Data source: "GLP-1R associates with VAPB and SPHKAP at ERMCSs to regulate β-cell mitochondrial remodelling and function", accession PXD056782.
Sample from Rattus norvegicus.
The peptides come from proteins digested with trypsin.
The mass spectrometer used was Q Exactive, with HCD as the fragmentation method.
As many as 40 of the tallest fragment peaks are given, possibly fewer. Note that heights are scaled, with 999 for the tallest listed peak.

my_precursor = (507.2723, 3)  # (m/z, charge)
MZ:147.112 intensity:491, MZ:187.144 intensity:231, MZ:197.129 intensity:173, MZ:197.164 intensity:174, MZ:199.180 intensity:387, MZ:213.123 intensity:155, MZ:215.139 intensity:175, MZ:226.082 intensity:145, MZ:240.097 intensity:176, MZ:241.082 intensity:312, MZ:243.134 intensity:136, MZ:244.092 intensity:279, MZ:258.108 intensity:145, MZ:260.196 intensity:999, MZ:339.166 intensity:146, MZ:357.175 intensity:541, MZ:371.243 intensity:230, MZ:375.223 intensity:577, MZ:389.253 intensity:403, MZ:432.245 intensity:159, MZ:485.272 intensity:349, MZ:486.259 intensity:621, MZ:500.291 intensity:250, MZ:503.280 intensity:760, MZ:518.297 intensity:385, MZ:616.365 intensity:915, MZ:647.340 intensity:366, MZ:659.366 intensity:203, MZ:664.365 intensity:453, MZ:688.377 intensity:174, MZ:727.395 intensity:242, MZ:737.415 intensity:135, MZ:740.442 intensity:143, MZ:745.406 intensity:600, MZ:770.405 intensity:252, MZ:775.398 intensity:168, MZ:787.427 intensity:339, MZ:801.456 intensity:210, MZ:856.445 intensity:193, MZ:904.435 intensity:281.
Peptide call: KFLEEQEIQDLK - 99%
Modifications: none | Formula: C68H110N16O23 | Bonds covered: 9 of 11 | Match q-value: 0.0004 | Protein: 6-phosphofructo-2-kinase/fructose-2,6-bisphosphatase 2 (Pfkfb2, Q9JJH5) | Protein positions: 290-301 | Species: Rattus norvegicus
Fragment matches:
m/z 147.112: y1
m/z 215.139: internal LE-CO
m/z 240.097: internal EQ-H2O
m/z 243.134: internal LE
m/z 244.092: internal QD
m/z 258.108: internal EQ
m/z 260.196: y2
m/z 357.175: internal IQD
m/z 371.243: b3-H2O
m/z 375.223: y3
m/z 389.253: b3
m/z 485.272: y4-H2O
m/z 486.259: y4-NH3
m/z 500.291: b4-H2O
m/z 503.280: y4
m/z 518.297: b4
m/z 616.365: y5
m/z 647.340: b5
m/z 727.395: y6-H2O
m/z 745.406: y6
m/z 775.398: b6
m/z 856.445: y7-NH3
m/z 904.435: b7